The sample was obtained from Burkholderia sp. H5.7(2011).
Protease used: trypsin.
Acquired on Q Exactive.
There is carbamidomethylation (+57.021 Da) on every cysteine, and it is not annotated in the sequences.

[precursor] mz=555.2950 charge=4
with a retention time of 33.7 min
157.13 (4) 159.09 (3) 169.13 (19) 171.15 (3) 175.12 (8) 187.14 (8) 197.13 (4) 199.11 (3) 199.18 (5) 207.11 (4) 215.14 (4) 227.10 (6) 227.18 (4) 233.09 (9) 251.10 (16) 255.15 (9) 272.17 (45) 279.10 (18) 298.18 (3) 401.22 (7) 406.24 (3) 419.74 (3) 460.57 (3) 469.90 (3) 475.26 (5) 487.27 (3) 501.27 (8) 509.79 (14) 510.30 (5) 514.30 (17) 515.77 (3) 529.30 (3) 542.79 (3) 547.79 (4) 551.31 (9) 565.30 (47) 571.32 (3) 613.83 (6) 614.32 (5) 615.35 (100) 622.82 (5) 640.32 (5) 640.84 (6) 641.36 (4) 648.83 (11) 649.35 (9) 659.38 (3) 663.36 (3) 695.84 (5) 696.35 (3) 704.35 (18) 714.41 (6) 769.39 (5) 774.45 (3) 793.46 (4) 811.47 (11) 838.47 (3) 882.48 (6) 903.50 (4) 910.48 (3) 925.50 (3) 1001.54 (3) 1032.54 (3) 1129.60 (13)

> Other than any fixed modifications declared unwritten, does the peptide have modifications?
None to report.

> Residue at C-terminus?
Arginine (R)

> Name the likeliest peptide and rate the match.
* YDPEEKRVVYQPVTIEPR (high, 99%)

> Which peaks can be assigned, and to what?
internal PV-CO (169.13) | y(1) (175.12) | internal TI-CO (187.14) | internal PV (197.13) | internal PE-CO (199.11) | internal TI (215.14) | internal PE (227.10) | a(2) (251.10) | y(2)-NH3 (255.15) | y(2) (272.17) | b(2) (279.10) | internal PVT (298.18) | y(3) (401.22) | y(7)²⁺ (406.24) | b(11)³⁺ (469.90) | y(4) (514.30) | y(9)-H2O²⁺ (542.79) | y(5) (615.35) | b(10)²⁺ (640.32) | b(11)-NH3²⁺ (695.84) | b(11)²⁺ (704.35) | y(6) (714.41) | y(7)-H2O (793.46) | y(7) (811.47)

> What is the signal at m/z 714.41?
m/z 714.41, ion y(6), the last 6 residues (VTIEPR), charge 1+.